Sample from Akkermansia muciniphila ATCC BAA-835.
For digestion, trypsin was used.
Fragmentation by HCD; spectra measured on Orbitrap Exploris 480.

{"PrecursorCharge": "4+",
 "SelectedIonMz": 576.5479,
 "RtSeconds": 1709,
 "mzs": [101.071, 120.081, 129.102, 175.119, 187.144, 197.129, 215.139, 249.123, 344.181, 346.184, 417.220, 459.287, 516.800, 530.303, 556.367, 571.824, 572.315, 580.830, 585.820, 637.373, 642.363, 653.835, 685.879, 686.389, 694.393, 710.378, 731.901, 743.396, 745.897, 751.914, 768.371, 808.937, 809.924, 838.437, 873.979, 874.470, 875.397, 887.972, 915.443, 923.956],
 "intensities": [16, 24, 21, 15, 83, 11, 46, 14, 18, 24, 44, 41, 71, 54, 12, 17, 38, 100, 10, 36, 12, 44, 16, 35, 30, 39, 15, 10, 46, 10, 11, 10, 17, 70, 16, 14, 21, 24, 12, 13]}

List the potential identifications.
TLELDDNDNLQDTFIPKRR - very strong

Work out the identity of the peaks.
{"175.12": "y1", "556.37": "y4", "459.29": "y7++", "516.80": "y8++", "580.83": "y9++", "637.37": "y10++", "694.39": "y11++", "923.96": "y15++", "215.14": "b2", "344.18": "b3", "571.82": "y9-H2O++", "572.32": "y9-NH3++", "685.88": "y11-NH3++", "743.40": "y12-NH3++", "915.44": "y15-NH3++", "197.13": "b2-H2O", "187.14": "a2", "249.12": "internal-TF", "101.07": "Imm-Q", "120.08": "Imm-F"}
Further peaks fit a co-eluting peptide: FARPHRPSVEELAQGVLAGNR (4+), giving y3 346.18, y4 417.22, y5 530.30, y7 686.39